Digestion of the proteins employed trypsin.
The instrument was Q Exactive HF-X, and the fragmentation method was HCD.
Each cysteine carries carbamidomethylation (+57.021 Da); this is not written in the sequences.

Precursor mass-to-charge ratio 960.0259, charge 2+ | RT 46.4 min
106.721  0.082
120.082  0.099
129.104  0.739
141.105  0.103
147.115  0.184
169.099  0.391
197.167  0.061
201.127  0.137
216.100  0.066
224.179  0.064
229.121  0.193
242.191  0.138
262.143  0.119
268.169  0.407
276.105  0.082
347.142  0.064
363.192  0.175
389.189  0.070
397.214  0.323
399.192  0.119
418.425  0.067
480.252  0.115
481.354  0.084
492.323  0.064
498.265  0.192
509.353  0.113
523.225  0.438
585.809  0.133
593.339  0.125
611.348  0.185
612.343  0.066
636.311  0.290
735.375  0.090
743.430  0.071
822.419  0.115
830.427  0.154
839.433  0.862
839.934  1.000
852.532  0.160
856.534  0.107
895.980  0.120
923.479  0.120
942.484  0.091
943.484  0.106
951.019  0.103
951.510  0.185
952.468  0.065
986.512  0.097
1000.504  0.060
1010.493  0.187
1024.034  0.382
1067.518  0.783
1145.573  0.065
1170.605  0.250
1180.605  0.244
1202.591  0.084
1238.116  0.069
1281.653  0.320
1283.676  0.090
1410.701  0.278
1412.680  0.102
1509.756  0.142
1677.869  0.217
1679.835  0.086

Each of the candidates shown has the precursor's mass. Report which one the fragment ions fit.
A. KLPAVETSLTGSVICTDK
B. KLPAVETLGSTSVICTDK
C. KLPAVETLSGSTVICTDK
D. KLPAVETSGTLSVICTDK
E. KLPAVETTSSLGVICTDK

B (KLPAVETLGSTSVICTDK).

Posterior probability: 99%
What each peak is: 129.10 is y1-H2O, 141.11 is int PA-CO, 147.12 is y1, 169.10 is int PA, 201.13 is int VE-CO, 224.18 is b2-H2O, 229.12 is int VE, 242.19 is b2, 262.14 is y2, 268.17 is int PAV, 363.19 is y3, 397.21 is int PAVE, 481.35 is a5, 492.32 is b5-NH3, 498.27 is int PAVET, 509.35 is b5, 523.23 is y4, 611.35 is int PAVETL, 636.31 is y5, 735.38 is y6, 822.42 is y7, 830.43 is y16-H2O^2, 839.43 is y16^2, 839.93 is y16^2 iso1, 852.53 is b8, 895.98 is y17^2, 951.02 is parent-H2O^2, 951.51 is parent-NH3^2, 1010.49 is y9, 1067.52 is y10, 1180.61 is y11, 1281.65 is y12, 1410.70 is y13, 1509.76 is y14, 1677.87 is y16